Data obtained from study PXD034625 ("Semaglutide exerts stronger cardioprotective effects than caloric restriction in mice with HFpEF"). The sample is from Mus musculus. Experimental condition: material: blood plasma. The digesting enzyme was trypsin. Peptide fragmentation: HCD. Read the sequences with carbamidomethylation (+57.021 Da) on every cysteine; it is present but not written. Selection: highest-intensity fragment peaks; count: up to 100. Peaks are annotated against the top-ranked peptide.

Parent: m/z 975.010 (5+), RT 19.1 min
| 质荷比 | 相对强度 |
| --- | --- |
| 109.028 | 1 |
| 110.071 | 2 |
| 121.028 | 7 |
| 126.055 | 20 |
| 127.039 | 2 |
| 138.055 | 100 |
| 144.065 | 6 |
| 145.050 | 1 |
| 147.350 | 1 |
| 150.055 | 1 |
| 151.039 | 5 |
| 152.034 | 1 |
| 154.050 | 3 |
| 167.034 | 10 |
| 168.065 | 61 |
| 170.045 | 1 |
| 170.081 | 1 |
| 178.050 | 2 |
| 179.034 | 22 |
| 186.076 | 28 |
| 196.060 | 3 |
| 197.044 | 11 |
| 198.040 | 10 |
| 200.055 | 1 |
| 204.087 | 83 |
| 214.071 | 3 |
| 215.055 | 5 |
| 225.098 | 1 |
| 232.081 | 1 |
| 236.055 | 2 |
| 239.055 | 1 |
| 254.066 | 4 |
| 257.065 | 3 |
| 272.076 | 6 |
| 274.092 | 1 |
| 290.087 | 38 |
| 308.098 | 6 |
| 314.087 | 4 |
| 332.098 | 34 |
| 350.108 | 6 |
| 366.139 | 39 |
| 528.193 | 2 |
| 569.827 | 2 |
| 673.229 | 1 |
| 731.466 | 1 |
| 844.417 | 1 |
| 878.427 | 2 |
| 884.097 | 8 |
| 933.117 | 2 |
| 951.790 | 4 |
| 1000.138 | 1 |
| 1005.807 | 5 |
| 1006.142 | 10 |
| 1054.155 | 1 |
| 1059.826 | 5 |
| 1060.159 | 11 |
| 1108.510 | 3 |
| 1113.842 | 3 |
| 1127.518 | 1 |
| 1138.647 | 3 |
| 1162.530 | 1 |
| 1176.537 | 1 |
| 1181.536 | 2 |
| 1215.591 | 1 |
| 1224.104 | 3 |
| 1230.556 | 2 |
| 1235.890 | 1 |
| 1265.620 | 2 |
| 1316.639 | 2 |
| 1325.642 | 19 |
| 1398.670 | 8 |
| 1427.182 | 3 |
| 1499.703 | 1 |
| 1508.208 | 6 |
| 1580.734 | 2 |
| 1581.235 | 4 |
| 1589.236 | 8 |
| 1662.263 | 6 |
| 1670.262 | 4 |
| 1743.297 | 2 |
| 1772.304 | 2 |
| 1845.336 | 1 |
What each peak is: no ion series assigned
Matches: none found
Neutral mass: 4870.014 Da